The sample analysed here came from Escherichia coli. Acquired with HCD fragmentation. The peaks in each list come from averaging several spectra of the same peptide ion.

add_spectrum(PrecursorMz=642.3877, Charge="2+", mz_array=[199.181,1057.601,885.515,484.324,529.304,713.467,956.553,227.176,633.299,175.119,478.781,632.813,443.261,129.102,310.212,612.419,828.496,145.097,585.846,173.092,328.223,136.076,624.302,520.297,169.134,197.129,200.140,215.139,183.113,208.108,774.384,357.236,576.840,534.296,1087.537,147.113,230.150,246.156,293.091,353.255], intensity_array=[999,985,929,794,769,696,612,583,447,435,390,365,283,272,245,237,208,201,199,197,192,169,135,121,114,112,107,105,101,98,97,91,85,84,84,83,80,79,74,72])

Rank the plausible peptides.
LLTAGDTKPVLR
Match probability: 99%

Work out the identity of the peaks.
| m/z | ion |
|---|---|
| 145.097 | int. TA-CO |
| 169.134 | int. PV-CO |
| 173.092 | int. TA |
| 175.119 | y1 |
| 197.129 | int. PV |
| 199.181 | a2 |
| 215.139 | int. LT |
| 227.176 | b2 |
| 230.150 | int. TK |
| 310.212 | b3-H2O |
| 328.223 | b3 |
| 357.236 | y6 2+ |
| 443.261 | y8 2+ |
| 478.781 | y9 2+ |
| 484.324 | y4 |
| 520.297 | y10-H2O 2+ |
| 529.304 | y10 2+ |
| 576.840 | y11-H2O 2+ |
| 585.846 | y11 2+ |
| 612.419 | y5 |
| 713.467 | y6 |
| 828.496 | y7 |
| 885.515 | y8 |
| 956.553 | y9 |
| 1057.601 | y10 |